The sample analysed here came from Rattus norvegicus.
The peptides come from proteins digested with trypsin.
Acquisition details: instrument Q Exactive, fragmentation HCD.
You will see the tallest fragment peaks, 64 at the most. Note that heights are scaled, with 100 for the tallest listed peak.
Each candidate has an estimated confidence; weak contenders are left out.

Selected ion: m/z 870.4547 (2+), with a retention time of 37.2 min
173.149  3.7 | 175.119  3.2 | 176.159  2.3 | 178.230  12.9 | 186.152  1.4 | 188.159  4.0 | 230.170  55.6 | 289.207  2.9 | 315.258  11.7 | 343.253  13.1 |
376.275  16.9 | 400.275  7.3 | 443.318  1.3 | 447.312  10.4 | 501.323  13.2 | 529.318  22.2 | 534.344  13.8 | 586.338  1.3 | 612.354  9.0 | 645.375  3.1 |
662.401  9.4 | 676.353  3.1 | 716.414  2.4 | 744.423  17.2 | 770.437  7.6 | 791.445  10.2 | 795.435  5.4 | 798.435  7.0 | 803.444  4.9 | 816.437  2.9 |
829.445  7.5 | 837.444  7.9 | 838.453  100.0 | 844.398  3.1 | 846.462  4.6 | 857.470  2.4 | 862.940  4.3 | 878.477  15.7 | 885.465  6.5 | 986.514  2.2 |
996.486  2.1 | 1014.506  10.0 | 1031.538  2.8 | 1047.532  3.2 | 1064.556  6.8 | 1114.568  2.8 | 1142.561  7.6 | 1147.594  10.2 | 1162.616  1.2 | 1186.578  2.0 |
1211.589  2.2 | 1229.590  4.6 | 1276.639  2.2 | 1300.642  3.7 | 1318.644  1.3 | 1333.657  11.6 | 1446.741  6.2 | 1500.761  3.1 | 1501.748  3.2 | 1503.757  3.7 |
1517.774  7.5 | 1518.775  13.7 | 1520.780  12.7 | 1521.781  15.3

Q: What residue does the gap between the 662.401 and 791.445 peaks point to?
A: That is a gap of 129.044, so it matches glutamate (E) (residue mass 129.043).

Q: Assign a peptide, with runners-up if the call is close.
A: (tmt)-LGEM(ox)WSEQSAK(tmt)
ID confidence: 99%

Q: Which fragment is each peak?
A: 376.275 y1 | 447.312 y2 | 534.344 y3 | 662.401 y4 | 791.445 y5 | 878.477 y6 | 1064.556 y7 | 1211.589 y8 | 343.253 b1 | 400.275 b2 | 529.318 b3 | 676.353 b4 | 645.375 y4-NH3 | 1047.532 y7-NH3 | 1147.594 y8-CH4SO | 1276.639 y9-CH4SO | 1333.657 y10-CH4SO | 612.354 b4-CH4SO | 798.435 b5-CH4SO | 885.465 b6-CH4SO | 1014.506 b7-CH4SO | 1142.561 b8-CH4SO | 1229.590 b9-CH4SO | 1300.642 b10-CH4SO | 315.258 a1 | 501.323 a3 | 838.453 precursor-CH4SO++ | 230.170 whole tag

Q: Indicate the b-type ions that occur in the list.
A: b1, b2, b3 and b4.

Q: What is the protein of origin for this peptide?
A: High mobility group protein B2 (Hmgb2, P52925), residues 129 to 139 (shared; other genes: 3).